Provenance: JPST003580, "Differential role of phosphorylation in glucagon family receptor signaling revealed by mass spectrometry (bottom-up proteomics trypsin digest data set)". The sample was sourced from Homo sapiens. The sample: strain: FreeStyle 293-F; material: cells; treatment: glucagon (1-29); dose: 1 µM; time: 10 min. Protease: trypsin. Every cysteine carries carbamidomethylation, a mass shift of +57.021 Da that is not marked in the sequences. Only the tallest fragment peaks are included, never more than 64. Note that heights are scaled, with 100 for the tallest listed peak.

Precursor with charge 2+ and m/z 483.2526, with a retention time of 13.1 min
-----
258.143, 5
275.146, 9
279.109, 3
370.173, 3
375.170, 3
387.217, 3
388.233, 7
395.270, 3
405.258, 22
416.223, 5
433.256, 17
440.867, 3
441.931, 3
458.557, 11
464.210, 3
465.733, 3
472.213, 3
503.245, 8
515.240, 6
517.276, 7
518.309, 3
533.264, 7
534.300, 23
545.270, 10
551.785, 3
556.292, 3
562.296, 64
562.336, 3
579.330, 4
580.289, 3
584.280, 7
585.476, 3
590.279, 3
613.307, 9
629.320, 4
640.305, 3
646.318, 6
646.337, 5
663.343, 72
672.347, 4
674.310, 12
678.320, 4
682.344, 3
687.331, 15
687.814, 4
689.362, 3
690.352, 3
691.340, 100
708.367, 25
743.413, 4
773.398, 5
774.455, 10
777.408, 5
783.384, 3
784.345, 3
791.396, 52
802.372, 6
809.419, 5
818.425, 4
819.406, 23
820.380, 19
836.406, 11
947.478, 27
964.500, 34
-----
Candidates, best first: {"RYLEEQK": "99%"}
Molecular formula: C42H68N12O14
Error: -7.4 ppm
Intensity explained: 59%
Bonds covered: 6 of 6
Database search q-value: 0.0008
From protein: Thyroid hormone receptor-associated protein 3 (THRAP3, Q9Y2W1)
Order not shown by the fragments: none
Marked peaks:
-----
258.143, 5 (y2-NH3)
275.146, 9 (n/a)
279.109, 3 (n/a)
370.173, 3 (n/a)
375.170, 3 (n/a)
387.217, 3 (n/a)
388.233, 7 (n/a)
395.270, 3 (n/a)
405.258, 22 (a3)
416.223, 5 (b3-NH3)
433.256, 17 (b3)
440.867, 3 (n/a)
441.931, 3 (n/a)
458.557, 11 (n/a)
464.210, 3 (n/a)
465.733, 3 (n/a)
472.213, 3 (n/a)
503.245, 8 (n/a)
515.240, 6 (y4-H2O)
517.276, 7 (n/a)
518.309, 3 (n/a)
533.264, 7 (y4)
534.300, 23 (a4)
545.270, 10 (b4-NH3)
551.785, 3 (n/a)
556.292, 3 (n/a)
562.296, 64 (b4)
562.336, 3 (n/a)
579.330, 4 (n/a)
580.289, 3 (n/a)
584.280, 7 (n/a)
585.476, 3 (n/a)
590.279, 3 (n/a)
613.307, 9 (n/a)
629.320, 4 (y5-NH3)
640.305, 3 (n/a)
646.318, 6 (n/a)
646.337, 5 (y5)
663.343, 72 (a5)
672.347, 4 (n/a)
674.310, 12 (b5-NH3)
678.320, 4 (n/a)
682.344, 3 (n/a)
687.331, 15 (n/a)
687.814, 4 (n/a)
689.362, 3 (n/a)
690.352, 3 (n/a)
691.340, 100 (b5)
708.367, 25 (n/a)
743.413, 4 (n/a)
773.398, 5 (n/a)
774.455, 10 (n/a)
777.408, 5 (n/a)
783.384, 3 (n/a)
784.345, 3 (n/a)
791.396, 52 (y6-H2O)
802.372, 6 (b6-NH3)
809.419, 5 (y6)
818.425, 4 (n/a)
819.406, 23 (b6)
820.380, 19 (n/a)
836.406, 11 (n/a)
947.478, 27 (n/a)
964.500, 34 (n/a)
-----